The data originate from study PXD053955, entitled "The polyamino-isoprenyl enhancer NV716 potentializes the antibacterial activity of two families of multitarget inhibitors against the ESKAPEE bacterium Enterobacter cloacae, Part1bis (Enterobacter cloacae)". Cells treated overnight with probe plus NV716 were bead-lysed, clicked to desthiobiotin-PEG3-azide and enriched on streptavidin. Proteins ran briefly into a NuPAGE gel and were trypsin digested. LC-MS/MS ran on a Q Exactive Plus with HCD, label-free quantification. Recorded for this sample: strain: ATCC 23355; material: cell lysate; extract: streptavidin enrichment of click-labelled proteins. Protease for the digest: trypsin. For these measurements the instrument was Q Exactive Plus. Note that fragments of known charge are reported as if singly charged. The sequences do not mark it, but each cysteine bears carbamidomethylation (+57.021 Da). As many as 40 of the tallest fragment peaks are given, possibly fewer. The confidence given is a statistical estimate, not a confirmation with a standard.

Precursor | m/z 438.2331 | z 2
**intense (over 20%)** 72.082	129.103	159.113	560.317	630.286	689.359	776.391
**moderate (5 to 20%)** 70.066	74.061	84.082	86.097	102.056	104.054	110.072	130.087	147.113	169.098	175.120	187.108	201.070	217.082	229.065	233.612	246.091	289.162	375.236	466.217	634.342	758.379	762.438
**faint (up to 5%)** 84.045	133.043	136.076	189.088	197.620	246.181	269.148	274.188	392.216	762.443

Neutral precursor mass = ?
The expression (m/z − 1.00728) × 2 evaluates to 874.452 Da.

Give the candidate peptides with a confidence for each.
#1 VSEGQTVR | 0.99

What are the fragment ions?
imm V (72.08), imm T (74.06), imm E-H2O (84.05), imm E (102.06), a2 (159.11), b2-H2O (169.10), y1 (175.12), b2 (187.11), int. SE-CO (189.09), int. SE (217.08), y2 (274.19), y3 (375.24), y5 (560.32), y6 (689.36), y7-H2O (758.38), y7 (776.39)

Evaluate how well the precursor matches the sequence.
A theoretical m/z of 438.2327 puts the error at +0.9 ppm.

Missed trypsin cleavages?
Zero.

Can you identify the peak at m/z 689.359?
m/z 689.359 is due to y6, that is, the last 6 residues (EGQTVR), charge 1+.

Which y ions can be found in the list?
y1, y2, y3, y5, y6 and y7.